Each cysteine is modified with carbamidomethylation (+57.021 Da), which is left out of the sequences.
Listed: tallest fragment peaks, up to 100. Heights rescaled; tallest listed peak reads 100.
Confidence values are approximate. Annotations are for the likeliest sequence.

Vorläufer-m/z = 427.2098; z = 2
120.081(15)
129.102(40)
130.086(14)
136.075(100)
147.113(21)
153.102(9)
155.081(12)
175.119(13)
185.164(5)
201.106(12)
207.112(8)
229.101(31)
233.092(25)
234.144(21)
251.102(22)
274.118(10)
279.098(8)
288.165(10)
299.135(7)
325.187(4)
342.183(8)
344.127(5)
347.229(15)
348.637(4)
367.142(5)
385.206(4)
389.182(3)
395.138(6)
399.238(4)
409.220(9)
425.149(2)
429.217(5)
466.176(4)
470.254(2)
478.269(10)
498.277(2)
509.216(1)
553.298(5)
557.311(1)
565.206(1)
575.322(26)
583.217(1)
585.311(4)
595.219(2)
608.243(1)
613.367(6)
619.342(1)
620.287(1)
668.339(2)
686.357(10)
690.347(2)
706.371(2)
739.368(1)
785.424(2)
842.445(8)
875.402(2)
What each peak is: 147.11: y1+ +K, 234.14: y2+ +S, 347.23: y3+ +I, 478.27: y4+ +M, 575.32: y5+ +P, 288.17: y5++, 690.35: y6+ +D, 279.10: b2+ +YD, 129.10: y1-H2O+, 130.09: y1-NH3+, 557.31: y5-H2O+, 251.10: a2+, 201.11: int. PM-CO, 229.10: int. PM, 342.18: int. PMI, 344.13: int. DPM, 429.22: int. PMIS, 136.08: immonium Y
Proposed sequence: YDPMISK
Est. probability: 99%
Explained intensity: 63%
Backbone bonds with an ion: 6 of 6
Measured neutral mass: 852.405 Da
Order not shown by the fragments: none

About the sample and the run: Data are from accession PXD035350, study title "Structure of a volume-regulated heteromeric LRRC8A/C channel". The study covers Homo sapiens and Mus musculus. The sample was digested using trypsin. MS/MS acquired on Orbitrap Exploris 480.